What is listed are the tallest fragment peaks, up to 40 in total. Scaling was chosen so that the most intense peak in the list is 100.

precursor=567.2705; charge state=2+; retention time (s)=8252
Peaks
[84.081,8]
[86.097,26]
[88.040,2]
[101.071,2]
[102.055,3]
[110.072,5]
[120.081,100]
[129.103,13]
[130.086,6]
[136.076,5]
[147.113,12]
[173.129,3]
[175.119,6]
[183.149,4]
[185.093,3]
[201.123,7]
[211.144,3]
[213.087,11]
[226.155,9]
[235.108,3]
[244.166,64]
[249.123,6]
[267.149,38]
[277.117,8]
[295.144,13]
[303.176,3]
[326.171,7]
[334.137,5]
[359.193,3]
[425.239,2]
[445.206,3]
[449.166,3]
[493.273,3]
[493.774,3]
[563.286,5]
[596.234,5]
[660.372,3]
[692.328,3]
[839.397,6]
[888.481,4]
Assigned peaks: 147.113 y1, 244.166 y2, 359.193 y3, 563.286 y5, 692.328 y6, 839.397 y7, 295.144 b2, 129.103 y1-18, 130.086 y1-17, 226.155 y2-18, 267.149 a2, 185.093 int DP-28, 213.087 int DP, 249.123 int FE-28, 277.117 int FE, 334.137 int FEG, 449.166 int EGFD, 84.081 immonium K-17, 88.040 immonium D, 102.055 immonium E, 120.081 immonium F
Interpretation: FFFEGFDPK
Certainty: confident
Also possible: none in contention
Molecular formula: C58H72N10O14
Theoretical neutral mass: 1132.5229 Da
Error: +3.1 ppm
Intensity explained: 77%
Backbone bonds with an ion: 6 of 8
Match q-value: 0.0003
Protein: Transmembrane protein 131 homolog (tmem-131, Q18264)
Organism: Caenorhabditis elegans
Measured neutral mass: 1132.526 Da
Order not shown by the fragments: G5-F6

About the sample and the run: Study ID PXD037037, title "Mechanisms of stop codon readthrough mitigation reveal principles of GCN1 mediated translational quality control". The study's record names Caenorhabditis elegans and Homo sapiens. For digestion, trypsin was used. Run on Q Exactive HF, fragmented with HCD.